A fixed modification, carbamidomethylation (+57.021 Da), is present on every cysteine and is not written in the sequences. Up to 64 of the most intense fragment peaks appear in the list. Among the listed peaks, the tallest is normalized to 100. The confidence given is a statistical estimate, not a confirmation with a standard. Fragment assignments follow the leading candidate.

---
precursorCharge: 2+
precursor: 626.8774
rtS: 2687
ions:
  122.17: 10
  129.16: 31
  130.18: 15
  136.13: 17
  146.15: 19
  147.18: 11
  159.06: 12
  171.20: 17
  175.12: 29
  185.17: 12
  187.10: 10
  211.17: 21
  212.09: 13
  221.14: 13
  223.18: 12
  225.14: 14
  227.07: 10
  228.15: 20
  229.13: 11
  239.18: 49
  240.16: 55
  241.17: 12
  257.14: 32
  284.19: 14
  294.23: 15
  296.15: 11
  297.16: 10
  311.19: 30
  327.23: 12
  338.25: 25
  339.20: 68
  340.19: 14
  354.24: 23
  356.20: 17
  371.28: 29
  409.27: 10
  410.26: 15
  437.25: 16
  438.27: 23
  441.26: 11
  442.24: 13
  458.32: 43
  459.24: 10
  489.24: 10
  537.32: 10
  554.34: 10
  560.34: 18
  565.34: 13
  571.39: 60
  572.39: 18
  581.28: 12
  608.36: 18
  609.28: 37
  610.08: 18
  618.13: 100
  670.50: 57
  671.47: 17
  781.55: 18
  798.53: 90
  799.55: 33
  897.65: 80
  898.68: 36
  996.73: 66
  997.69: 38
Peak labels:
175.12: y1
239.18: b2-18
240.16: b2-17
257.14: b2
338.25: b3-18
339.20: b3-17
354.24: y3-17
356.20: b3
371.28: y3
437.25: b4-18
438.27: b4-17
441.26: y4-17
458.32: y4
459.24: y4 isotope
565.34: b5-18
571.39: y5
572.39: y5 isotope
618.13: precursor-18^2+
670.50: y6
671.47: y6 isotope
798.53: y7
799.55: y7 isotope
897.65: y8
898.68: y8 isotope
996.73: y9
997.69: y9 isotope
Candidate: QQVVQVLSPVR [0.99]
Modifications: none
Calculated monoisotopic mass: 1251.7299 Da
Error: +8.2 ppm
Backbone bonds with an ion: 8 of 10
Source protein: Uncharacterized protein (Tb11.02.0800, Q386I2)
Position in protein: 1389-1399
Species: Trypanosoma brucei
Order taken from the database: P9-V10

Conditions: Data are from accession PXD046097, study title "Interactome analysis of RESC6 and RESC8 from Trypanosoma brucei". Derived from Trypanosoma brucei. The study asks how the organizer protein RESC14 shapes protein interactions within the RNA editing substrate binding complex in Trypanosoma brucei mitochondria. RESC6 and RESC8 were TurboID-tagged in a RESC14 RNAi background, biotinylated mitochondrial proteins were pulled down with streptavidin, and the parental 29-13 cells served as the negative control. Sample details: strain: procyclic form 29-13; material: mitochondrial extract; extract: streptavidin pulldown of biotinylated proteins; genotype: RESC8-TurboID, RESC14 RNAi. The protein sample was treated with trypsin for digestion. Acquisition details: instrument Orbitrap Fusion Lumos, fragmentation HCD. MS2 resolution: low (0.5 m/z tolerance).